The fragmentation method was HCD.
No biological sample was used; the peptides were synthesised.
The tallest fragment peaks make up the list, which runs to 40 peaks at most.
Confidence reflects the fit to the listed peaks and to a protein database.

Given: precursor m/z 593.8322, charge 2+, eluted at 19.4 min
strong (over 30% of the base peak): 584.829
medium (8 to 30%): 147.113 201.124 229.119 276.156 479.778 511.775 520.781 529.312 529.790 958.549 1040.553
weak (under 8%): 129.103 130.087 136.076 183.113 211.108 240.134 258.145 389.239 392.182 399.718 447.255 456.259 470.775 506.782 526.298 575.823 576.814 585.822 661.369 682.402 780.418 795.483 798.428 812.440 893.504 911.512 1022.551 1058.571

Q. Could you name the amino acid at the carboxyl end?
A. Lysine [K].

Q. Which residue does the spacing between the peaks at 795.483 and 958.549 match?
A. A gap of 163.066 fits tyrosine (Y), residue mass 163.063.

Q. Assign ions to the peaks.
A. 147.113: y1; 276.156: y2; 389.239: y3; 526.298: y4; 682.402: y5; 795.483: y6; 958.549: y7; 479.778: y7++; 529.312: y8++; 229.119: b2; 392.182: b3; 661.369: b5; 798.428: b6; 399.718: b6++; 911.512: b7; 456.259: b7++; 1040.553: b8; 520.781: b8++; 129.103: y1-H2O; 130.087: y1-NH3; 258.145: y2-H2O; 470.775: y7-H2O++; 211.108: b2-H2O; 780.418: b6-H2O; 893.504: b7-H2O; 447.255: b7-H2O++; 1022.551: b8-H2O; 511.775: b8-H2O++; 201.124: a2; 584.829: precursor-H2O++; 136.076: imm Y

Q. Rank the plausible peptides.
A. EVYIRHLEK
Confidence: very strong